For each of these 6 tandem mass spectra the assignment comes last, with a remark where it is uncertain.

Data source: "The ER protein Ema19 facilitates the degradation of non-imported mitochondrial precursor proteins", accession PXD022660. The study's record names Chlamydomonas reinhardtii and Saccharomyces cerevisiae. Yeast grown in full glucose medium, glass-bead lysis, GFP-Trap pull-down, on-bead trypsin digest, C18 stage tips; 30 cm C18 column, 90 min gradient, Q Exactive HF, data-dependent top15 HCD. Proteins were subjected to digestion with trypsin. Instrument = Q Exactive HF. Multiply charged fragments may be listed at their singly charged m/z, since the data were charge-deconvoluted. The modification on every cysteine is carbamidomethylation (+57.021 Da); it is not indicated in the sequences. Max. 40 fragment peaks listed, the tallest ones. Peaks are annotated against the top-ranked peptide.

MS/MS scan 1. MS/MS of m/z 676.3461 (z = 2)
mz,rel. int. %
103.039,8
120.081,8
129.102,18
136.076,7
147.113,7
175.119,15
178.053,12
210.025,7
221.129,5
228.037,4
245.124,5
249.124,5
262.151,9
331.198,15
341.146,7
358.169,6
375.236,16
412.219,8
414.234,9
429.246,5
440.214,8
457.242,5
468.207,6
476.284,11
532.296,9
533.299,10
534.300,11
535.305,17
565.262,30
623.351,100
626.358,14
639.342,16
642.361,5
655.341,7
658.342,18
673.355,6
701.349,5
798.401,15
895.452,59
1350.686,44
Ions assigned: y9 = 895.45; internal-PPPSAD = 565.26; y1-H2O = 129.10; y8 = 798.40; y3 = 331.20; b4-NH3 = 440.21; b3-NH3 = 341.15; y1 = 147.11; b3 = 358.17; internal-PPSAD = 468.21; b4 = 457.24; a4 = 429.25; y7 = 701.35
Sequences that fit:
- K[Carbamyl]ADVPPPSADPSK (55%)
- [Carbamyl]-KADVPPPSADPSK (10%)
Too few site-determining ions to place the modification firmly.
Precursor neutral mass: 1350.678 Da

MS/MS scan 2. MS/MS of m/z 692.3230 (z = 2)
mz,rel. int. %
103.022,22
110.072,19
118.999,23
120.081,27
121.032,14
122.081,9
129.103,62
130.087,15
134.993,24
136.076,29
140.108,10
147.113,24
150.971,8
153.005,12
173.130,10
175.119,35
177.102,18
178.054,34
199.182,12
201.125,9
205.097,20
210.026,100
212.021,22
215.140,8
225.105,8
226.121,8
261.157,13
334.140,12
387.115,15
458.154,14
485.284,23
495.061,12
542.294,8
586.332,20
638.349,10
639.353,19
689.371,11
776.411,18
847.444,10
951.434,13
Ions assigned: y1-H2O = 129.10; immonium Y = 136.08; immonium F = 120.08; y1 = 147.11; b2 = 205.10; immonium H = 110.07; a2 = 177.10; y1-NH3 = 130.09; y7 = 951.43; y2 = 261.16; b3 = 334.14
Sequences that fit:
- GFEVHW[Trp->Kynurenin]AEYNK (85%)
Theoretical neutral mass: 1382.6255 Da; Precursor mass error: +4.3 ppm; Species: Saccharomyces cerevisiae; Precursor neutral mass: 1382.631 Da

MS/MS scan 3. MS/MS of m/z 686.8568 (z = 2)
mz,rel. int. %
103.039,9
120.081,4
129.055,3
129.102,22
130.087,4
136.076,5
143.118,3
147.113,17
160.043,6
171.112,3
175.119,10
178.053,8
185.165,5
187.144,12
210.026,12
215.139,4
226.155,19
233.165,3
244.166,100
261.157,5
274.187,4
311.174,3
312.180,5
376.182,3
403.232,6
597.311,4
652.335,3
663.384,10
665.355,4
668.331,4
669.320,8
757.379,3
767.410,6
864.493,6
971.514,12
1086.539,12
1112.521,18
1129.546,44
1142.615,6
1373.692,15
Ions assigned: y2 = 244.17; b9 = 1129.55; y1-H2O = 129.10; y2-H2O = 226.16; b9-NH3 = 1112.52; y1 = 147.11; internal-LT-CO = 187.14; y1-NH3 = 130.09; internal-LT = 215.14; b6 = 757.38
Sequences that fit:
- [Carbamyl]-DLLTRDEKDPK (35%)
Precursor neutral mass: 1371.699 Da

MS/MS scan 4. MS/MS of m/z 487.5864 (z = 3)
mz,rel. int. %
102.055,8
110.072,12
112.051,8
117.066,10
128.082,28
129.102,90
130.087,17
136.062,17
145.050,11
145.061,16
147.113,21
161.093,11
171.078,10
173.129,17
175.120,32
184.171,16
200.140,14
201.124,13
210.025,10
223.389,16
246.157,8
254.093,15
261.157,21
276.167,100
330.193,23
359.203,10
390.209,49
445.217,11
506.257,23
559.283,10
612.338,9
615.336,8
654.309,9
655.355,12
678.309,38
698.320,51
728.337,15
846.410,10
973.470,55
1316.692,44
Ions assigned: y1-H2O = 129.10; y14 = 1316.69; y8 = 678.31; y6 = 506.26; y1 = 147.11; y3 = 261.16; y1-NH3 = 130.09; b1 = 145.06; b6 = 655.36; b4 = 445.22; a1 = 117.07; y13^2 = 615.34
Sequences that fit:
- [Carbamyl]-TSGRPIKGDSSAGGK (85%)
Theoretical neutral mass: 1459.7379 Da; Precursor mass error: -0.4 ppm; Species: Saccharomyces cerevisiae; Precursor neutral mass: 1459.737 Da

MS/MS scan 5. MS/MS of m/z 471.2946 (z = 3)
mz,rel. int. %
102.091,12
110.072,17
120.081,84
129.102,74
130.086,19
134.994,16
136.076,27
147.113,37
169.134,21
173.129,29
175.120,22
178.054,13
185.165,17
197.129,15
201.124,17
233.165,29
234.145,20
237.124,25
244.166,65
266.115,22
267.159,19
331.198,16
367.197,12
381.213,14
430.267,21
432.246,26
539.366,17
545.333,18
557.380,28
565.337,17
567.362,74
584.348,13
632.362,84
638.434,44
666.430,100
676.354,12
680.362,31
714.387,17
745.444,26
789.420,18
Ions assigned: b6 = 666.43; y6 = 632.36; b5 = 567.36; y1-H2O = 129.10; y2 = 244.17; a6 = 638.43; y1 = 147.11; a2 = 173.13; y7 = 745.44; y4 = 432.25; y1-NH3 = 130.09; y5 = 545.33; a5 = 539.37; b2 = 201.12; y3 = 331.20
Sequences that fit:
- SLRPLVLSLTSPK isolated at M+1 (99%)
Theoretical neutral mass: 1409.8606 Da; Species: Saccharomyces cerevisiae; Precursor neutral mass: 1410.862 Da (M+1 peak)

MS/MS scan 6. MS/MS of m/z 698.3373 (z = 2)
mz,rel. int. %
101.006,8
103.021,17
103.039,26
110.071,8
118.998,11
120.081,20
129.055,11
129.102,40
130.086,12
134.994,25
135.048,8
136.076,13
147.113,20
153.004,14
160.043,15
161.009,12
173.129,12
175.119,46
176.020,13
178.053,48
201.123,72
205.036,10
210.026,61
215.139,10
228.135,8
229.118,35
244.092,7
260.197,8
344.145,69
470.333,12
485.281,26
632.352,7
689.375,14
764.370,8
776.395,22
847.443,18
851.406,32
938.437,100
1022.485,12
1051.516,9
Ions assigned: y8 = 938.44; a2 = 201.12; b3 = 344.15; y1 = 175.12; b2 = 229.12; y7 = 851.41; y9 = 1051.52; y6 = 764.37
Sequences that fit:
- DLDISSSTQCLR isolated at M+1 (99%)
Theoretical neutral mass: 1393.6507 Da; Species: Saccharomyces cerevisiae; Precursor neutral mass: 1394.660 Da (M+1 peak)